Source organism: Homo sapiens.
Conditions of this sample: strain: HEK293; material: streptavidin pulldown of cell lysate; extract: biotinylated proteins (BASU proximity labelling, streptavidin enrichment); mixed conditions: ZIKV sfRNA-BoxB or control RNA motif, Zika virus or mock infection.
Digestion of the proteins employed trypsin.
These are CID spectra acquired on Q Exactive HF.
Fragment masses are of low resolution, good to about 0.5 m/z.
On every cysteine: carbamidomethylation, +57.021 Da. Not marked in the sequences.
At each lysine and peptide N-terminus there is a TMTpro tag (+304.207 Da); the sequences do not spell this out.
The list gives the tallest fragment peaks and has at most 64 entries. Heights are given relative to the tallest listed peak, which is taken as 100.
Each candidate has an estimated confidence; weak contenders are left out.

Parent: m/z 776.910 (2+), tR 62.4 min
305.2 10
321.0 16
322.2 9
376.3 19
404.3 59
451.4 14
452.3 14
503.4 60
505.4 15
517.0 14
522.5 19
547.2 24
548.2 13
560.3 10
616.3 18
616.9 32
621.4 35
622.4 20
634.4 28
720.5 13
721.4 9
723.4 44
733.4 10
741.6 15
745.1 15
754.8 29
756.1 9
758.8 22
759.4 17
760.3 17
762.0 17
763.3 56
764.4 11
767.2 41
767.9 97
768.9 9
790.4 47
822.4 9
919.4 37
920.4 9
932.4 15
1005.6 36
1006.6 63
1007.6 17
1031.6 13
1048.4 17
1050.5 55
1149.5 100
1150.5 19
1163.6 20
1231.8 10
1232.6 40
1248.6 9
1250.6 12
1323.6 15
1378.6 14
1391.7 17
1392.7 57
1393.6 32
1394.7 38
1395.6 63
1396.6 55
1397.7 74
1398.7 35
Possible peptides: {"VTEEGTELSQR": "99%"}
Mods: only the fixed ones | Formula: C58[13C]7H110N16[15N]2O25 | Calculated monoisotopic mass: 1551.8065 Da | Explained intensity: 41% | Backbone bonds with an ion: 9 of 10 | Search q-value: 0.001 | Neutral mass: 1551.805 Da | Order not shown by the fragments: T6-E7
Matched peaks: y4+ (503.4), y6+ (733.4), y7+ (790.4), y8+ (919.4), y9+ (1048.4), y10+ (1149.5), b1+ (404.3), b2+ (505.4), b3+ (634.4), b4+ (763.3), b7+ (1050.5), b8+ (1163.6), b9+ (1250.6), b10+ (1378.6), b3-H2O+ (616.3), b9-H2O+ (1232.6), a1+ (376.3), precursor-H2O++ (767.9), b4+ 13C (764.4), y8+ 13C (920.4), y10+ 13C (1150.5)